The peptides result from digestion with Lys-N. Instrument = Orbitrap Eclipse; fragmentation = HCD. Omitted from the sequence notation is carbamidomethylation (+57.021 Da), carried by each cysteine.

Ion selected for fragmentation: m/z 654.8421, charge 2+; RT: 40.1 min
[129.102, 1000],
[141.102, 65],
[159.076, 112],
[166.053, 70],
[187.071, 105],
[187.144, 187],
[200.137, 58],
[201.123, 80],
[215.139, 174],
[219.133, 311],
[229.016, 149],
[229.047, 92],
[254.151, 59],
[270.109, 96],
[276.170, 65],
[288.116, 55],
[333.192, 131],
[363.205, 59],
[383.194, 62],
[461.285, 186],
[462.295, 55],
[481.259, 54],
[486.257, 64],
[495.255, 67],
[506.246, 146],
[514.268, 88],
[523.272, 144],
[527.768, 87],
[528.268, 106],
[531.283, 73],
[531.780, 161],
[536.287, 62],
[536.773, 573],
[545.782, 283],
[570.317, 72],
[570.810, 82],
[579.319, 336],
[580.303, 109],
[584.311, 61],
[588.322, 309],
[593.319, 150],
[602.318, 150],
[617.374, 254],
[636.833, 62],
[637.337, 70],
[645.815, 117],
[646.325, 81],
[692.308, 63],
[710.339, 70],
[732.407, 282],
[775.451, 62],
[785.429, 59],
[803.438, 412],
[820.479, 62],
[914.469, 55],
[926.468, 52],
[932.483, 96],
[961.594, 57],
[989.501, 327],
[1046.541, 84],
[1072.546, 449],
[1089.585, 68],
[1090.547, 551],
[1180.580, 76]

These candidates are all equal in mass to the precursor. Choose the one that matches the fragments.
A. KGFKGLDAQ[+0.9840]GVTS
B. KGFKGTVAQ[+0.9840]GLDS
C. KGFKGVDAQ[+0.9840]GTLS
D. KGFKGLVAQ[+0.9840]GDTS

C: KGFKGVDAQ[+0.9840]GTLS. Matches (b and y ions) = 4 for A, 4 for B, 15 for C and 4 for D.

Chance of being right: 99%
Labelled peaks:
536.773  b11-H2O(2+)
1090.547  b11
1072.546  b11-H2O
803.438  b8
989.501  b10
219.133  y2
545.782  b11(2+)
732.407  b7
617.374  b6
187.144  internal-TL-CO
461.285  b4
215.139  internal-TL
593.319  b12-H2O(2+)
602.318  b12(2+)
506.246  y5
333.192  b3
159.076  internal-GT
187.071  internal-DA
932.483  b9
270.109  internal-Q[+0.9840]GT-H2O
646.325  prec-NH3(2+)
201.123  y2-H2O
1180.580  y12
495.255  b10(2+)
276.170  internal-FK
692.308  y7
785.429  b8-H2O
288.116  internal-Q[+0.9840]GT
914.469  b9-H2O